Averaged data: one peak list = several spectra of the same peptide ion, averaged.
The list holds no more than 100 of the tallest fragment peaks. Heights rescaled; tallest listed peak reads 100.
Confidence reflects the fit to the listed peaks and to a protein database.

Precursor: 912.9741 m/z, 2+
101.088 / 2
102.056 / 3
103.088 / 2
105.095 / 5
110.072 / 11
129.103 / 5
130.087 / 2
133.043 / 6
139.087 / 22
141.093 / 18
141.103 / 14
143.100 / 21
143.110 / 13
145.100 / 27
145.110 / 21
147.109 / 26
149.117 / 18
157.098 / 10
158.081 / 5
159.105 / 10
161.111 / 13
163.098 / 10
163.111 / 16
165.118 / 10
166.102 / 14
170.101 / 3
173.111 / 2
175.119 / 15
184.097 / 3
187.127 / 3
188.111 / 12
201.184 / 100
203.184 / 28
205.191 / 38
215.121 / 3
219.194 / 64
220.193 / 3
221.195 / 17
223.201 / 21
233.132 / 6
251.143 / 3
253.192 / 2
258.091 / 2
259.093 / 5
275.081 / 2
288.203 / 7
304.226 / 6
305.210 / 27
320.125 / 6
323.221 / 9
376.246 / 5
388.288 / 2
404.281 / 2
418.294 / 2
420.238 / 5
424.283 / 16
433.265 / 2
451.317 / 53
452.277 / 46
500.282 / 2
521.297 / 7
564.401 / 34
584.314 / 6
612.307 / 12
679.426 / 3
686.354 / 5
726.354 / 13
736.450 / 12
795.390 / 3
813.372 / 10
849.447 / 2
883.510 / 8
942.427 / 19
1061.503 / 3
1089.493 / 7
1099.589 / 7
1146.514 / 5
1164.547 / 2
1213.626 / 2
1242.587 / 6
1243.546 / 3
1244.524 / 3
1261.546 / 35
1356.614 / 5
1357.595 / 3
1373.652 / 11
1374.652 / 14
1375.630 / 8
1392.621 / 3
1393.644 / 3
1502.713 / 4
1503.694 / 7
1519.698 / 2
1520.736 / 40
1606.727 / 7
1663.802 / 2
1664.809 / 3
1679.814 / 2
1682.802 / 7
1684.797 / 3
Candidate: (itraq8)-FC(cam)NSEFGDLK(itraq8)
Est. probability: 99%
PTMs: an iTRAQ 8-plex tag on the N-terminus, carbamidomethylation on C2 and an iTRAQ 8-plex tag on K10 | Monoisotopic mass: 1823.9337 Da | Share of listed intensity explained: 33% | Bonds covered: 9 of 9 | Protein match: UPF0502 protein YceH (yceH, P29217) | Residues whose order the peaks leave open: none
Identified fragments: 451.317 -> y1, 564.401 -> y2, 679.426 -> y3, 736.450 -> y4, 883.510 -> y5, 1099.589 -> y7, 1213.626 -> y8, 1373.652 -> y9, 452.277 -> b1, 612.307 -> b2, 726.354 -> b3, 813.372 -> b4, 942.427 -> b5, 1089.493 -> b6, 1146.514 -> b7, 1261.546 -> b8, 1374.652 -> b9, 433.265 -> y5-H2O²⁺, 795.390 -> b4-H2O, 1243.546 -> b8-H2O, 1244.524 -> b8-NH3, 1356.614 -> b9-H2O, 1357.595 -> b9-NH3, 424.283 -> a1, 584.314 -> a2, 1061.503 -> a6, 320.125 -> int FGD, 102.056 -> Imm-E, 133.043 -> Imm-C(cam), 305.210 -> whole tag

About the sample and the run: Biological source: Escherichia coli. The data were collected using HCD fragmentation.